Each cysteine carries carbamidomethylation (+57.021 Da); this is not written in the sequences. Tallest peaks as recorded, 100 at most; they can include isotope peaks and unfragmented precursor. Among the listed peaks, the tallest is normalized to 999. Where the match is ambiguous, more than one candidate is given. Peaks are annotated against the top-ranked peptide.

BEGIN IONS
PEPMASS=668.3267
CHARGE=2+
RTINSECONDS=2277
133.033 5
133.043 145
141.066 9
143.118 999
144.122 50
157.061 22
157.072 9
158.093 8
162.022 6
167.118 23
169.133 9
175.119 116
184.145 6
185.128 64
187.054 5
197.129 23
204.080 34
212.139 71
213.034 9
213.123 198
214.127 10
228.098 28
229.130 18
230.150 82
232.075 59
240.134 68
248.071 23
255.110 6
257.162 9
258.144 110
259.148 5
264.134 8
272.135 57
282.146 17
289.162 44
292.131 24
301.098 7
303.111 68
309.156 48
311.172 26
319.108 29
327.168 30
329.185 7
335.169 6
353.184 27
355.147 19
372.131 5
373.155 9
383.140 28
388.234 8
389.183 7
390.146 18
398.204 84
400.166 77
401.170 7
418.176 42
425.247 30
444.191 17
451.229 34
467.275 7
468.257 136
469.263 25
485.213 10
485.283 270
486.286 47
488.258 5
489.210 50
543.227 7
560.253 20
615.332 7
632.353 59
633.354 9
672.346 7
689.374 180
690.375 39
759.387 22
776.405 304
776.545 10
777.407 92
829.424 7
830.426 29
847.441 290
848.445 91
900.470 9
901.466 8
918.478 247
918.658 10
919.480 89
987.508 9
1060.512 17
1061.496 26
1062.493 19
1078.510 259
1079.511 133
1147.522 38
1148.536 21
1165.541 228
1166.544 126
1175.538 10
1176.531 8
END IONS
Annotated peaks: 175.119 [y1]; 776.405 [y6]; 847.441 [y7]; 918.478 [y8]; 488.258 [y9^2]; 248.071 [b2]; 418.176 [b4]; 489.210 [b5]; 560.253 [b6]; 158.093 [y1-17]; 759.387 [y6-17]; 829.424 [y7-18]; 830.426 [y7-17]; 900.470 [y8-18]; 451.229 [y8-17^2]; 400.166 [b4-18]; 133.043 [imm(C(cam))]; 401.170 [b4-18+i]; 777.407 [y6+i]; 848.445 [y7+i]; 901.466 [y8-18+i]; 919.480 [y8+i]
Top hit: SCLGAAVMLEER
Chance of being right: 0.60
Other possibilities: anything else 0.40
Precursor neutral mass: 1334.639 Da

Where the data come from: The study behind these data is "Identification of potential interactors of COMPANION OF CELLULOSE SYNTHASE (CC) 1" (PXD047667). This one is from Arabidopsis thaliana. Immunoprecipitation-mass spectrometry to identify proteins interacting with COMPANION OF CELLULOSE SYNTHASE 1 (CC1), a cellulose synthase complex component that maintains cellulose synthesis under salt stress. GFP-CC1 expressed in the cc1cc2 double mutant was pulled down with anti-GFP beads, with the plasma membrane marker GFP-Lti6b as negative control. 10-day liquid-grown seedlings; microsomal fraction, GFP-Trap agarose immunoprecipitation, on-bead trypsin digestion, C18 desalting; LC-MS/MS on Q Exactive HF. Sample details: material: seedlings; time: 10 days growth; medium: liquid half-strength Murashige and Skoog with 1% sucrose; extract: microsomal fraction, anti-GFP immunoprecipitation. Proteolysis: trypsin. The peptide ions were fragmented by HCD; the mass spectrometer was Q Exactive HF.